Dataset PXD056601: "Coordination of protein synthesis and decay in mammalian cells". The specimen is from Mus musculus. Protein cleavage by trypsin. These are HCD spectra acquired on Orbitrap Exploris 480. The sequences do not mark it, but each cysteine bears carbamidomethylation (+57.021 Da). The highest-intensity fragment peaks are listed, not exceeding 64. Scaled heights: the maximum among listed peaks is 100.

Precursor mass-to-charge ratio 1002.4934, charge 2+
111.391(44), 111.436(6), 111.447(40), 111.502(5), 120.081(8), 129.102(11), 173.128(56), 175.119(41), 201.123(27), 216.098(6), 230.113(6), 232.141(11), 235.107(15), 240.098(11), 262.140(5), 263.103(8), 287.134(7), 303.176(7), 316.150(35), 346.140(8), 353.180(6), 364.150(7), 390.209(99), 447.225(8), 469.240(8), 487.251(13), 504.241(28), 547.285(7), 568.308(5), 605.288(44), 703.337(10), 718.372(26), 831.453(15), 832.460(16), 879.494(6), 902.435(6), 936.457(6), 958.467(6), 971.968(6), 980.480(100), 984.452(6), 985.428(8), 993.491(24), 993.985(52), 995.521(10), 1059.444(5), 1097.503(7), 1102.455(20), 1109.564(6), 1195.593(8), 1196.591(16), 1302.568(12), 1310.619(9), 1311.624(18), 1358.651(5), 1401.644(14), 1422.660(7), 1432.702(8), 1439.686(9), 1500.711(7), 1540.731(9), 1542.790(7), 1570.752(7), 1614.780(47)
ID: SFISHCGDLLTEEVIQR (0.55); alternatively SVEPTHAPFMEKSRSGSR at M+1 (0.10)
Observed mass: 2002.972 Da
Annotated peaks (top candidate): y1 at 175.119; y2 at 303.176; y12 at 1432.702; b2 at 235.107; parent-H2O 2+ at 993.491; parent-NH3 2+ at 993.985; imm F at 120.081
Probable second peptide in the scan: TVDFTQDSNYLLTGGQDK (2+, m/z 1001.47): b2 at 201.123; y2 at 262.140; b3 at 316.150; y5 at 504.241; y6 at 605.288; y7 at 718.372; y8 at 831.453; y11 at 1195.593; y12 at 1310.619